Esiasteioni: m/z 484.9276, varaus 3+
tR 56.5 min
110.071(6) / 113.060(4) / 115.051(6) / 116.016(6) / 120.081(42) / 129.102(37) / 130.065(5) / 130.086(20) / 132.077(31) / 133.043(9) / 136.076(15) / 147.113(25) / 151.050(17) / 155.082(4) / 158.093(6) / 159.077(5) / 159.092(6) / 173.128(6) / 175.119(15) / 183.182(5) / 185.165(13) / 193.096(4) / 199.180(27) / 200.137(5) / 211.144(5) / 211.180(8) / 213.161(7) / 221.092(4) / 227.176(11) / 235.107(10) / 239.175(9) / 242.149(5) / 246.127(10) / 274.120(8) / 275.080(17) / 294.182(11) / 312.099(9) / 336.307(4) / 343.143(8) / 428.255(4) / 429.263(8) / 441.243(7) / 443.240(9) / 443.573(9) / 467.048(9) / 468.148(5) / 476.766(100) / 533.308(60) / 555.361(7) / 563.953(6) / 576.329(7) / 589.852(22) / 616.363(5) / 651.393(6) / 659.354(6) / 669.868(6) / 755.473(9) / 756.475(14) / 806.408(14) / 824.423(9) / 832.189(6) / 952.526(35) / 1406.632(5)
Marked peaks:
- 147.113: y(1)
- 294.182: y(2)
- 952.526: y(7)
- 476.766: y(7)^2
- 533.308: y(8)^2
- 589.852: y(9)^2
- 669.868: y(10)^2
- 275.080: b(2)
- 129.102: y(1)-18
- 130.086: y(1)-17
- 199.180: int. LL-28
- 211.144: int. LP
- 227.176: int. LL
- 246.127: int. C(cam)L-28
- 274.120: int. C(cam)L
- 659.354: int. PLREY
- 120.081: immonium F
- 133.043: immonium C(cam)
- 136.076: immonium Y
Top candidate: NC(cam)LLPLREYFK [0.99]
PTMs: carbamidomethylation on C2
Molecular formula: C67H105N17O17S
Calculated mass: 1451.7595 Da
Error: +1.0 ppm
Matched intensity: 57%
Protein match: DNA (cytosine-5)-methyltransferase 3-like (Dnmt3l, Q9CWR8)
Organism: Mus musculus
Measured neutral mass: 1451.761 Da

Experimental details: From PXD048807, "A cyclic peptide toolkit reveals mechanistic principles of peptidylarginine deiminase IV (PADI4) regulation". organism=Mus musculus. The protease here was trypsin. Fragment spectra were generated by HCD and measured on Q Exactive.